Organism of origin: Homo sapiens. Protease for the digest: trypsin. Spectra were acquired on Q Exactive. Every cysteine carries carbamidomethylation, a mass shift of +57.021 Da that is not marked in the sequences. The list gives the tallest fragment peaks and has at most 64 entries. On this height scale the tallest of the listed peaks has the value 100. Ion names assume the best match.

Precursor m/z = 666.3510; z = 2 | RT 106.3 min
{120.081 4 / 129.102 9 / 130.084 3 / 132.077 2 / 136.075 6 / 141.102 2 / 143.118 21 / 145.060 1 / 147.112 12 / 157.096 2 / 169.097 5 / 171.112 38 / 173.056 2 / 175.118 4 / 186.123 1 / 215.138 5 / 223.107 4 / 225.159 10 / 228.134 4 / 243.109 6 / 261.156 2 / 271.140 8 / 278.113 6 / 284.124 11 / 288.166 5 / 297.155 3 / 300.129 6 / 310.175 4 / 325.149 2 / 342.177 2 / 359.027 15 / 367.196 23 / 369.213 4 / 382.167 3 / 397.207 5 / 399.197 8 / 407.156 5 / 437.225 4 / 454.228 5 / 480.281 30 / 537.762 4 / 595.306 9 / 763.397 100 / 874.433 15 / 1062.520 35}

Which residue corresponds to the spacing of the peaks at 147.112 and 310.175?
Observed difference: 163.063. Matching residue: tyrosine (Y). Residue mass: 163.063.

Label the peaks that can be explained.
129.10 (y1-18), 130.08 (y1-17), 136.08 (immonium Y), 141.10 (internal PA-28), 143.12 (a2), 147.11 (y1), 157.10 (internal VG), 169.10 (internal PA), 171.11 (b2), 228.13 (internal AVG), 243.11 (internal NQ), 271.14 (internal VGN), 284.12 (internal PAD), 297.16 (internal QPA), 300.13 (internal GNQ), 310.18 (y2), 342.18 (internal AVGN), 367.20 (y3), 397.21 (internal PADI), 399.20 (internal VGNQ), 437.23 (y8-18^2+), 454.23 (internal PADIG), 480.28 (y4), 595.31 (y5), 763.40 (y7), 874.43 (y8-17), 1062.52 (y10)

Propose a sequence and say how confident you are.
VAVGNQPADIGYK
Probability correct: 0.99

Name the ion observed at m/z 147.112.
The ion y1 accounts for m/z 147.112: the last residue (K), charge 1+.